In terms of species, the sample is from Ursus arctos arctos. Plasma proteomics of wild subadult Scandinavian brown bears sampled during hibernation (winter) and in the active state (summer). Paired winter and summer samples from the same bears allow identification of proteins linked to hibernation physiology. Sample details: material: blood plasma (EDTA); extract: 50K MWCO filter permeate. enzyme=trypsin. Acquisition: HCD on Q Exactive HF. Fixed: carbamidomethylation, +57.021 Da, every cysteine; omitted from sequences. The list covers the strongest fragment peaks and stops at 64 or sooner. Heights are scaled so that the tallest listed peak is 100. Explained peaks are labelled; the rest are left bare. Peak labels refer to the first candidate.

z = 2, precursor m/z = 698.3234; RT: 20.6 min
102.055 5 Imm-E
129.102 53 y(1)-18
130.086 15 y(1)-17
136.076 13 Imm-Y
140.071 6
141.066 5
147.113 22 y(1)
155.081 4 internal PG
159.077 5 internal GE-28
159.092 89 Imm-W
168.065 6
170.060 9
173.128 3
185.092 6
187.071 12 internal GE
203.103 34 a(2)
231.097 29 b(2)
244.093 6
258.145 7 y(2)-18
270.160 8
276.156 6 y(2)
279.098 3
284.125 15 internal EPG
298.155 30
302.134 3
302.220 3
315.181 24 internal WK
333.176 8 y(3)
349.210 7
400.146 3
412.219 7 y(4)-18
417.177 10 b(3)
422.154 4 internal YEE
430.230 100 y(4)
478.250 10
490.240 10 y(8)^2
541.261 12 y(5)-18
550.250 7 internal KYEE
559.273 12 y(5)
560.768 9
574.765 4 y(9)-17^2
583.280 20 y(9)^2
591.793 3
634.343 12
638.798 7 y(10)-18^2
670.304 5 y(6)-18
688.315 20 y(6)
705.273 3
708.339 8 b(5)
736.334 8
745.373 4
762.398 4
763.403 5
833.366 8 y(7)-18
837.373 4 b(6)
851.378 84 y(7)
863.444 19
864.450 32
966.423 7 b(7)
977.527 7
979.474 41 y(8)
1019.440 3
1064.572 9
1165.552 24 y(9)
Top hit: TEWKYEEPGEK
Confidence: very strong
Other contenders: none
Chemical formula: C63H90N14O22
Calculated mass: 1394.6354 Da
Bond coverage: 9 of 10